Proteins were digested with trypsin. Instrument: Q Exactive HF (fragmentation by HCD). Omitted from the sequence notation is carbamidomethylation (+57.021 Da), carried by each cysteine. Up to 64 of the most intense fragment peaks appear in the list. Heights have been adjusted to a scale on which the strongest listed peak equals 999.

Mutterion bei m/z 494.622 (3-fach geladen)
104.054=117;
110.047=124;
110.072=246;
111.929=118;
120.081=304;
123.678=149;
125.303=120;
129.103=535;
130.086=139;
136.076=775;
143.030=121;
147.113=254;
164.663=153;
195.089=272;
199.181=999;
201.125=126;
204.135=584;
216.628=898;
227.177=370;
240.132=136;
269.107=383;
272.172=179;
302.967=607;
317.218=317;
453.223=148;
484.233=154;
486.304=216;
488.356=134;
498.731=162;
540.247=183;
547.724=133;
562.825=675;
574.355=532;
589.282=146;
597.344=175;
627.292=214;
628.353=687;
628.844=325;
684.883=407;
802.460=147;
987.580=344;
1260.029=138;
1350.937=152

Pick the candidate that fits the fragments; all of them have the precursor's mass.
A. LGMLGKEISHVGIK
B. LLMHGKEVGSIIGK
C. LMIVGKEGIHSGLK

B; LLMHGKEVGSIIGK. b and y ions matched to peaks: 3 for A, 10 for B and 4 for C.

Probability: 99%
Fragment assignments: 104.05 immonium M; 110.07 immonium H; 129.10 y1-H2O; 130.09 y1-NH3; 147.11 y1; 195.09 int HG; 199.18 a2; 201.13 int SI; 204.14 y2; 227.18 b2; 269.11 int MH; 317.22 y3; 562.83 y11(2+); 574.36 y6; 628.35 y12(2+); 684.88 y13(2+); 802.46 y8; 987.58 y10